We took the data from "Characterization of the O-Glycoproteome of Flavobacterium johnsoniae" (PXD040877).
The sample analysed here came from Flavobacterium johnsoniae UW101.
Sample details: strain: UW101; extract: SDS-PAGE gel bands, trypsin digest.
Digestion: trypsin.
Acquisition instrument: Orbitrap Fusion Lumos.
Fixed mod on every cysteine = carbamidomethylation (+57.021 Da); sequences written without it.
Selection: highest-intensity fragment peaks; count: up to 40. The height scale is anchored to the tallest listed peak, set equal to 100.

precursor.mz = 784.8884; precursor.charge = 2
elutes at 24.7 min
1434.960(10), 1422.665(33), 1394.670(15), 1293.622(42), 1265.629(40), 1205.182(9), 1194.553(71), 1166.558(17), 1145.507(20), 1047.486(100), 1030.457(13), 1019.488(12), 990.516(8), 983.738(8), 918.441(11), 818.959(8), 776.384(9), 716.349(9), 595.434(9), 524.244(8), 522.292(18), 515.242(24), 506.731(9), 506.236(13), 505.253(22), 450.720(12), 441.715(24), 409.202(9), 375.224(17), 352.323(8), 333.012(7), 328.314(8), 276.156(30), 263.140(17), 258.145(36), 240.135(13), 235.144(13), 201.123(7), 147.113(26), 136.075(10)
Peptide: RFSNPNTTEFVEK (confidence 99%)
Elemental formula: C69H105N19O23 | Monoisotopic mass: 1567.7631 Da | Precursor mass error: -0.5 ppm | Bond coverage: 8 of 12 | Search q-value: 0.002 | Species: Flavobacterium johnsoniae
Labelled peaks:
* 147.113 = y1
* 276.156 = y2
* 375.224 = y3
* 522.292 = y4
* 505.253 = b4
* 716.349 = b6
* 409.202 = b7^2
* 918.441 = b8
* 1047.486 = b9
* 524.244 = b9^2
* 1194.553 = b10
* 1293.622 = b11
* 1422.665 = b12
* 258.145 = y2-18
* 1394.670 = y12-18
* 450.720 = b8-18^2
* 1030.457 = b9-17
* 515.242 = b9-18^2
* 1019.488 = a9
* 1166.558 = a10
* 1265.629 = a11